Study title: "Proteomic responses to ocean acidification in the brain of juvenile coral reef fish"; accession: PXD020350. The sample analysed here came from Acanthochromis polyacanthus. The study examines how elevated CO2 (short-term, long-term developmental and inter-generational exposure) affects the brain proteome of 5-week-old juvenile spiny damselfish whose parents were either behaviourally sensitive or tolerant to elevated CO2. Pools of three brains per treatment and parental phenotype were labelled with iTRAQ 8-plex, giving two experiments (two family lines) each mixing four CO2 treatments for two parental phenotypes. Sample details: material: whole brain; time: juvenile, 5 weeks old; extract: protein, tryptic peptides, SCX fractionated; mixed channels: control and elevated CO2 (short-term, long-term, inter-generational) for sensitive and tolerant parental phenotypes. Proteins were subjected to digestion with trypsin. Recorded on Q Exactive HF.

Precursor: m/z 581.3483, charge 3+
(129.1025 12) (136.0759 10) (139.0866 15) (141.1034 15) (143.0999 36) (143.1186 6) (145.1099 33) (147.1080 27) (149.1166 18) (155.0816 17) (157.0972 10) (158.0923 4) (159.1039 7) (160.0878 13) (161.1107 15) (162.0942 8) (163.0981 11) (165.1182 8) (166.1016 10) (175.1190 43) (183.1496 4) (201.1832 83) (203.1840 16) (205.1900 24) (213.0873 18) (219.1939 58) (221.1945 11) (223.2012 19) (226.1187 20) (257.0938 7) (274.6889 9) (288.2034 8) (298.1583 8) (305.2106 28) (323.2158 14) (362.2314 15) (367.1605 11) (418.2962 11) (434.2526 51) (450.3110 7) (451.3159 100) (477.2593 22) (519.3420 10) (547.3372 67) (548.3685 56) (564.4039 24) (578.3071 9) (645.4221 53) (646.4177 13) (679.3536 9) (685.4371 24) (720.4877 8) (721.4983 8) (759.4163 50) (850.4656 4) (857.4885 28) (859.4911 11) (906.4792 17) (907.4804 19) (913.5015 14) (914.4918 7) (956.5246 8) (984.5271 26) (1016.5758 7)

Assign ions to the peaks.
451.3159: y1, 548.3685: y2, 274.6889: y2++, 645.4221: y3, 323.2158: y3++, 434.2526: b1, 547.3372: b2, 759.4163: b4, 984.5271: b7, 519.3420: a2, 226.1187: int PGA, 367.1605: int PDPG, 305.2106: whole tag

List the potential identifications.
(+304.21)-EIPDPGALPPK(+304.21) [99%]

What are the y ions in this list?
y1, y2 and y3.

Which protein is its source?
ATPase plasma membrane Ca2+ transporting 2 (A0A3Q1ENI2), residues 526 to 536; it is shared, with other genes numbering 5.